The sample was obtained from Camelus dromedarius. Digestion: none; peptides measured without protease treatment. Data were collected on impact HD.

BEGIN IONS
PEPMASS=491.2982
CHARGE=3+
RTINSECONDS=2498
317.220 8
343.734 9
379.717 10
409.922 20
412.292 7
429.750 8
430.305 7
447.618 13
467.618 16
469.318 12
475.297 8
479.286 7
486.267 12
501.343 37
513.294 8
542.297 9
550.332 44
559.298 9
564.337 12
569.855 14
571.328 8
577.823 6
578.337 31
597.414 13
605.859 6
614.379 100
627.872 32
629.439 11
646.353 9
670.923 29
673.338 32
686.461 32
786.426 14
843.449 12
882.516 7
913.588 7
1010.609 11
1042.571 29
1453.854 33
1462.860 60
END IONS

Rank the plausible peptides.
{"MLKGENLGKAIVKA": "high"}

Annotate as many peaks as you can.
317.220 (y3), 343.734 (y7^2), 409.922 (y12^3), 412.292 (y4-H2O), 430.305 (y4), 447.618 (y13^3), 501.343 (y5), 550.332 (y11^2), 559.298 (b5), 578.337 (b11^2), 605.859 (y12-NH3^2), 614.379 (y12^2), 627.872 (b12^2), 629.439 (y6), 670.923 (y13^2), 673.338 (b6), 686.461 (y7), 786.426 (b7), 843.449 (b8), 913.588 (y9), 1042.571 (b10)